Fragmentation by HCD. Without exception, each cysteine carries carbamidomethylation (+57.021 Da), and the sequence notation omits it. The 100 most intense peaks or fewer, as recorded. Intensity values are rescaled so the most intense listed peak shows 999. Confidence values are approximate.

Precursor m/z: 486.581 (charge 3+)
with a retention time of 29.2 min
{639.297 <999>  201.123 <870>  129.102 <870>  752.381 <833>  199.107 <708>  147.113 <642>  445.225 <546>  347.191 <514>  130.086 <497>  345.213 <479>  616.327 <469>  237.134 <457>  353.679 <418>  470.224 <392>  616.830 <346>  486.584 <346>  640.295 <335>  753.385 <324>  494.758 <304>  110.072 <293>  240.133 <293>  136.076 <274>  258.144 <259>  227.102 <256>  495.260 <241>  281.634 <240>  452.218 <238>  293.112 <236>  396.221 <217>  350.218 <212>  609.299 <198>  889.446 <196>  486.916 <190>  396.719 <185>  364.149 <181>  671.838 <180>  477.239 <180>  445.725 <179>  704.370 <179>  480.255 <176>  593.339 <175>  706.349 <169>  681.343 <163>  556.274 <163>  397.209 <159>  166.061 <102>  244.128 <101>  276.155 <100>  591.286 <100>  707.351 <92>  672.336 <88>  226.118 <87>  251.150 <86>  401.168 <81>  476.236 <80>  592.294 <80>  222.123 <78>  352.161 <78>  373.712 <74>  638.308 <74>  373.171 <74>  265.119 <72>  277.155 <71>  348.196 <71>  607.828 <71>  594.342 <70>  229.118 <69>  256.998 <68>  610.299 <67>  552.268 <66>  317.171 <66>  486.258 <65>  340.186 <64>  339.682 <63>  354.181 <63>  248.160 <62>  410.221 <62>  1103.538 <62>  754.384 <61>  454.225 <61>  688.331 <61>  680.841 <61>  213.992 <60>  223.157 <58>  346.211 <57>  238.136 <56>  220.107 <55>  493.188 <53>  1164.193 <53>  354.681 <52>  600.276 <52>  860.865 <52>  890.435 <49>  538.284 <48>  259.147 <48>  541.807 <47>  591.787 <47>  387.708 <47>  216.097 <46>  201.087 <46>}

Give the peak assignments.
147.113  y1 +K
276.155  y2 +Q(deam)
347.191  y3 +A
476.236  y4 +E
639.297  y5 +Y
752.381  y6 +I
889.446  y7 +H
445.225  y7²⁺
494.758  y8²⁺ +V
1103.538  y9 +D
552.268  y9²⁺
680.841  y11²⁺ +EK
227.102  b2 +PE
470.224  b4 +KD
706.349  b6 +VH
353.679  b6²⁺
410.221  b7²⁺ +I
556.274  b9²⁺ +YE
129.102  y1-H2O
130.086  y1-NH3
258.144  y2-H2O
671.838  y11-H2O²⁺
452.218  b4-H2O
199.107  a2
486.584  parent³⁺
201.087  int(EA)
223.157  int(HI-CO)
237.134  int(VH)
244.128  int(KD)
251.150  int(HI)
265.119  int(YE-CO)
277.155  int(IY)
293.112  int(YE)
350.218  int(VHI)
352.161  int(DVH)
364.149  int(YEA)
373.171  int(EKD)
480.255  int(KDVH)
110.072  immonium H
136.076  immonium Y
238.136  int(VH) M+1
259.147  y2-H2O M+1
348.196  y3 M+1
354.181  b6²⁺ M+1
354.681  b6²⁺ M+2
445.725  y7²⁺ M+1
486.916  parent³⁺ M+1
495.260  y8²⁺ M+1
640.295  y5 M+1
672.336  y11-H2O²⁺ M+1
707.351  b6 M+1
753.385  y6 M+1
754.384  y6 M+2

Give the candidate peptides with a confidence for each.
#1 PEKDVHIYEAQ(deam)K	99%

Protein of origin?
Protein N-lysine methyltransferase METTL21A (METTL21A, Q8WXB1), residues 200 to 211.

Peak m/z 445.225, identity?
The peak at m/z 445.225 is y7²⁺: the last 7 residues (HIYEAQK), charge 2+.

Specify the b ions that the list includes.
b2, b4, b6, b7 and b9.

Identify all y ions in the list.
y1, y2, y3, y4, y5, y6, y7, y8, y9 and y11.